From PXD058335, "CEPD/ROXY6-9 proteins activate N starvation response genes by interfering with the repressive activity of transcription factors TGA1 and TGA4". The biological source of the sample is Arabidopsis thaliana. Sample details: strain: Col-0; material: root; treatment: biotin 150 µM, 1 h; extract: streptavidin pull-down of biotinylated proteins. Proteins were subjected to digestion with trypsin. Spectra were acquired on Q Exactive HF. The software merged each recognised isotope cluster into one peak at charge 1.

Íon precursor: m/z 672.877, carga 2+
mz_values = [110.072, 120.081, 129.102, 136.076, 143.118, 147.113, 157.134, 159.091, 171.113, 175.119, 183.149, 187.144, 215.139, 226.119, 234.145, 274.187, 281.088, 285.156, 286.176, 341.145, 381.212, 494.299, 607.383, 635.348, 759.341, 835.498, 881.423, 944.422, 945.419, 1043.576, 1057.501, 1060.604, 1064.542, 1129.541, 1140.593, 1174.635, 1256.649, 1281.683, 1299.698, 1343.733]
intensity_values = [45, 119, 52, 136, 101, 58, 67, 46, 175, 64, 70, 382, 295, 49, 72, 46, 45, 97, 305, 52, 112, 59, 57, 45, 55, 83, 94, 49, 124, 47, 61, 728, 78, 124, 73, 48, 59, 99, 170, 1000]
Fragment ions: 1060.604 [y9], 171.113 [b2], 120.081 [Imm-F], 381.212 [y3], 143.118 [a2], 285.156 [b3], 835.498 [y7], 234.145 [y2], 494.299 [y4], 147.113 [y1], 607.383 [y5], 129.102 [y1-H2O], 341.145 [int. PQD], 1174.635 [y10], 1043.576 [y9-NH3]
Best match: VANPQDILIFSK (secure, 99%)
Chemical formula: C62H101N15O18
Explained intensity: 34%
Backbone bonds with an ion: 8 of 11